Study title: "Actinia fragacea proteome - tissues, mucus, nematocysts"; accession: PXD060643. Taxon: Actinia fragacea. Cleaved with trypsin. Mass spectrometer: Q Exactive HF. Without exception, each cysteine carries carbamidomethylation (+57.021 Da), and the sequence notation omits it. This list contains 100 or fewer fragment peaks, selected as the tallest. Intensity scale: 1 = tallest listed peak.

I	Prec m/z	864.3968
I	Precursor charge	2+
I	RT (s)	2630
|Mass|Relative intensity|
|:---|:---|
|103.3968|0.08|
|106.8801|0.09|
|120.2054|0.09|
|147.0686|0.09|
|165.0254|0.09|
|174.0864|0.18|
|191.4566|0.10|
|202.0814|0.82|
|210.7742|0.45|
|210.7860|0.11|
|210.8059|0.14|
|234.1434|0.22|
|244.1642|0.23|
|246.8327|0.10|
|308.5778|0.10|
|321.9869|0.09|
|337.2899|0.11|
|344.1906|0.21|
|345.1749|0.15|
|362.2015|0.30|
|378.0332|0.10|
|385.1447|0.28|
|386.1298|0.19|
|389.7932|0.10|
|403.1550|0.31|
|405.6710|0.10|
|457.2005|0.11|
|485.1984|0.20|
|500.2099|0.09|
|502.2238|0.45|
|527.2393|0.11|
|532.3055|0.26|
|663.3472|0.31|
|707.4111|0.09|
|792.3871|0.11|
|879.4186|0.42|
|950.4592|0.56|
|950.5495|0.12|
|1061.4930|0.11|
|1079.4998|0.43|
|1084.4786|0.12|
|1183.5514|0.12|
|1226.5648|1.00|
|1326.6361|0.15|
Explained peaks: 174.0864 -> a2, 202.0814 -> b2, 234.1434 -> y2, 344.1906 -> y3-18, 345.1749 -> y3-17, 362.2015 -> y3, 385.1447 -> b4-18, 386.1298 -> b4-17, 403.1550 -> b4, 485.1984 -> b5-17, 502.2238 -> b5, 532.3055 -> y5, 663.3472 -> y6, 792.3871 -> y7, 879.4186 -> y8, 950.4592 -> y9, 1061.4930 -> y10-18, 1079.4998 -> y10, 1226.5648 -> y11
Best match: NSSNVFEASEMGIQSK
Est. probability: 99%
Chemical formula: C71H114N20O28S | Precursor error: -2.4 ppm | Share of listed intensity explained: 68% | Cleavages seen: 11 of 15 | Source protein: Microtubule-associated protein Jupiter (LOC116295621, A0A6P8HVG6) | Observed mass: 1726.779 Da